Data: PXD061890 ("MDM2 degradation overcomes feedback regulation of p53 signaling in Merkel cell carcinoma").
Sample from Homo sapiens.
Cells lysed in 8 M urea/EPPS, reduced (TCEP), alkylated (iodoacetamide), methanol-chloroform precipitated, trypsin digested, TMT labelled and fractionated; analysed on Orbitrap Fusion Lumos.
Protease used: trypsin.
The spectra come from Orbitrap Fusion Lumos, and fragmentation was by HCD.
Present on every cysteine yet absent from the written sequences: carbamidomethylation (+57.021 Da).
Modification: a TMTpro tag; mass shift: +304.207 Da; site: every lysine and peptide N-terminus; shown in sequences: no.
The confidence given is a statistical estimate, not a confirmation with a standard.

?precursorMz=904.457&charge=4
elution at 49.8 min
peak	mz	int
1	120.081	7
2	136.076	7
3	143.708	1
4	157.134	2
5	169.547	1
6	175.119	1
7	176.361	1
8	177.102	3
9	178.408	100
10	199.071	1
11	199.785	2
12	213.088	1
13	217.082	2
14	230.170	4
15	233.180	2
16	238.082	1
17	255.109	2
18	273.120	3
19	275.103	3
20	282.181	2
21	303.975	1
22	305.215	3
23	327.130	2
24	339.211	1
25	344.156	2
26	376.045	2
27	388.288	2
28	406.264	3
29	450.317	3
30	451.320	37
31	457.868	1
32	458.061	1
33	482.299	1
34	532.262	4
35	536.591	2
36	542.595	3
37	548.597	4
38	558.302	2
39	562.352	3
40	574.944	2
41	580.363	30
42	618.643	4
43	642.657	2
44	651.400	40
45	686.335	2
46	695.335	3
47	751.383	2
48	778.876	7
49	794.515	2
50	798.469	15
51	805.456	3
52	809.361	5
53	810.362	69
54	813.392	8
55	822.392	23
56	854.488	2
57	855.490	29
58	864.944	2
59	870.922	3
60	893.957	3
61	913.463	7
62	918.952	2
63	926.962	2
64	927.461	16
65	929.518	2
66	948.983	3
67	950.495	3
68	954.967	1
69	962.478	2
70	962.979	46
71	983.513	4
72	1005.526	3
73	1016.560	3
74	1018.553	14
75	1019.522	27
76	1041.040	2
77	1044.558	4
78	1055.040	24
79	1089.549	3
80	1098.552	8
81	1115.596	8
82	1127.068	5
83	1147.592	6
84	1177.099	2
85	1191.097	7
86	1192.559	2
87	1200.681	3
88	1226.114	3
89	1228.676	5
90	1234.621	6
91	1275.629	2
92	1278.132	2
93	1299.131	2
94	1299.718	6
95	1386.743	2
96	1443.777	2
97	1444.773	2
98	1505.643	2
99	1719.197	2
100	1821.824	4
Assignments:
| m/z | ion |
|---|---|
| 451.320 | y1 |
| 580.363 | y2 |
| 651.400 | y3 |
| 798.469 | y4 |
| 855.490 | y5 |
| 1018.553 | y6 |
| 1147.592 | y7 |
| 1234.621 | y8 |
| 406.264 | b1 |
| 695.335 | b3 |
| 810.362 | b4 |
| 532.262 | b6++ |
| 686.335 | b9++ |
| 778.876 | b11++ |
| 822.392 | b12++ |
| 870.922 | b13++ |
| 927.461 | b14++ |
| 962.979 | b15++ |
| 1019.522 | b16++ |
| 1055.040 | b17++ |
| 1098.552 | b18++ |
| 1127.068 | b19++ |
| 1191.097 | b20++ |
| 1299.131 | b22++ |
| 562.352 | y2-H2O |
| 813.392 | b12-H2O++ |
| 918.952 | b14-NH3++ |
| 1089.549 | b18-H2O++ |
| 199.071 | internal SE-H2O |
| 213.088 | internal DP |
| 217.082 | internal SE |
| 255.109 | internal GQS-H2O |
| 273.120 | internal GQS |
| 282.181 | internal PIA |
| 344.156 | internal ASGQ |
| 120.081 | immonium F |
| 136.076 | immonium Y |
| 305.215 | whole tag |
Shortlist:
#1 TCEDPRPPNGQSPIALASGQSEYGFAEK - 99%
Mods: only the fixed ones | Molecular formula: C144[13C]14H246N38[15N]4O52S | Theoretical neutral mass: 3613.7968 Da | Explained intensity: 65% | Cleavages seen: 22 of 27 | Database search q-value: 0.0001 | Species: Homo sapiens | Observed mass: 3613.799 Da